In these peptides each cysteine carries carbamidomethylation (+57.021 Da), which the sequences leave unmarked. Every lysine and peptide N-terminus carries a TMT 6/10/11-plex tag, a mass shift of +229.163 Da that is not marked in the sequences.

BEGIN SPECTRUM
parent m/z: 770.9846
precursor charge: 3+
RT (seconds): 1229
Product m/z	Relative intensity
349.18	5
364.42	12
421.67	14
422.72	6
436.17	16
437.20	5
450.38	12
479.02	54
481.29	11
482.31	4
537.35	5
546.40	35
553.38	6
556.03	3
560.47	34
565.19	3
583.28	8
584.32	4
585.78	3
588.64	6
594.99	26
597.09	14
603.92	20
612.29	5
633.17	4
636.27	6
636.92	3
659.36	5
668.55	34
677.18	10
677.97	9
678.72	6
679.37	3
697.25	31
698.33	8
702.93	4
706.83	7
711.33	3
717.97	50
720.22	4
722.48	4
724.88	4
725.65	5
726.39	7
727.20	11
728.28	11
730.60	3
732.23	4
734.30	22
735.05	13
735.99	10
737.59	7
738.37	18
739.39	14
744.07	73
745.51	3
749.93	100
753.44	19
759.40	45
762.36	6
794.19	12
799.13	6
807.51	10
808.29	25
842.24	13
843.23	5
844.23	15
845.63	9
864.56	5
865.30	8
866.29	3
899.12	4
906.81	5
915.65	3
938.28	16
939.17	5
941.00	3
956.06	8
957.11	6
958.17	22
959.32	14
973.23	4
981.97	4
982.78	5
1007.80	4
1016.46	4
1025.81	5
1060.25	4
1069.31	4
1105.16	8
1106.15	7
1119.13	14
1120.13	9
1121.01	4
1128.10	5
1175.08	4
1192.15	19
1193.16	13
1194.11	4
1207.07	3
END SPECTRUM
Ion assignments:
421.67	b6++
436.17	y4
437.20	y4 isotope
450.38	b7++
479.02	b8++
481.29	b3
482.31	b3 isotope
560.47	b9++
583.28	y5
584.32	y5 isotope
597.09	y10++
603.92	b10++
612.29	b4
677.18	b11++
697.25	y6
698.33	y6 isotope
727.20	b5
734.30	b12++
808.29	b13++
842.24	b6
843.23	b6 isotope
844.23	y7
865.30	b14++
899.12	b7
915.65	y16++
938.28	b15++ or b8-H2O
958.17	y8
959.32	y8 isotope
1105.16	y9
1119.13	b9
1120.13	b9 isotope
1192.15	y10
1193.16	y10 isotope
What it could be:
* GGHMDDGGYSM[+15.9949]NFNM[+15.9949]SSSR [99%]
PTMs: oxidation on M11 and oxidation on M15
Elemental formula: C89[13C]4H140N27[15N]O35S3
Matched intensity: 39%
Bond coverage: 13 of 18
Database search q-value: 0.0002

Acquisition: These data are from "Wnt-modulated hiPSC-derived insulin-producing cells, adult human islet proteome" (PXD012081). The sample was sourced from Homo sapiens. The sample: run type: fraction series; material: hiPSC-derived pancreatic endocrine cells and adult pancreatic islets (mixed in TMT pool); extract: basic pH reversed-phase peptide fraction. The peptides come from proteins digested with trypsin. Fragment spectra were generated by CID and measured on Orbitrap Fusion. Fragments were measured at unit resolution, so match them within 0.5 m/z.